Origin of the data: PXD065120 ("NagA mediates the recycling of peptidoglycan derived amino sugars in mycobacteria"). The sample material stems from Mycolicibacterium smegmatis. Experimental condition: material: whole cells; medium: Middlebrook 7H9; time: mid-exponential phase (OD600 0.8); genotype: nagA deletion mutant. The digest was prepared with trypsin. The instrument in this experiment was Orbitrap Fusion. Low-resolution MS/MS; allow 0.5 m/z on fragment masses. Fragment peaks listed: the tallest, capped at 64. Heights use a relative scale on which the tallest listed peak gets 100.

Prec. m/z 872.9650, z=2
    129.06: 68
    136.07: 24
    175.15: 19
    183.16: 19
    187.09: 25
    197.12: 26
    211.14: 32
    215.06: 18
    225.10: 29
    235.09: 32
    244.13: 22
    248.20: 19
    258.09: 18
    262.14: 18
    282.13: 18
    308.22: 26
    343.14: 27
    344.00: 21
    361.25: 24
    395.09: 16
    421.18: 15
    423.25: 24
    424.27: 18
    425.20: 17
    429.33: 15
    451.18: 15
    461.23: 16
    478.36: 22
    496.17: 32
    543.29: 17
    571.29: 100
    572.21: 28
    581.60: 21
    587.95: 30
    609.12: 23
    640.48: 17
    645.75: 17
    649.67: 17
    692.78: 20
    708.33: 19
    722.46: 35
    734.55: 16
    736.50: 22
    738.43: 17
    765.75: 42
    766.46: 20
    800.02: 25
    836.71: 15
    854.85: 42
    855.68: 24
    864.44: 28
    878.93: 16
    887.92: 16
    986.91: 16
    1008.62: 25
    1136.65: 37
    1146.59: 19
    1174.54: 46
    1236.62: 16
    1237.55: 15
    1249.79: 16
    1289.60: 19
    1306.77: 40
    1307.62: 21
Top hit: TLSHGIEELGHPLVDK 99%
Mods: none
Precursor mass error: -0.1 ppm
Explained intensity: 47%
Cleavages seen: 10 of 15
Observed mass: 1743.915 Da
Order not shown by the fragments: T1-L2, E8-G10, P12-L13, D15-K16
Matched peaks:
- y5, 571.29
- y1-H2O, 129.06
- b11, 1174.54
- y7 or y14++, 765.75
- y12, 1306.77
- y10, 1136.65
- y13++, 722.46
- b5, 496.17
- b11++, 587.95
- y5 iso1, 572.21
- y3-H2O, 343.14
- b2-H2O, 197.12
- a2, 187.09
- y3, 361.25
- y2-H2O, 244.13
- b5-H2O, 478.36
- y12 iso1, 1307.62
- y6, 708.33
- y2, 262.14
- b2, 215.06
- b7, 738.43
- y11, 1249.79
- b4-H2O, 421.18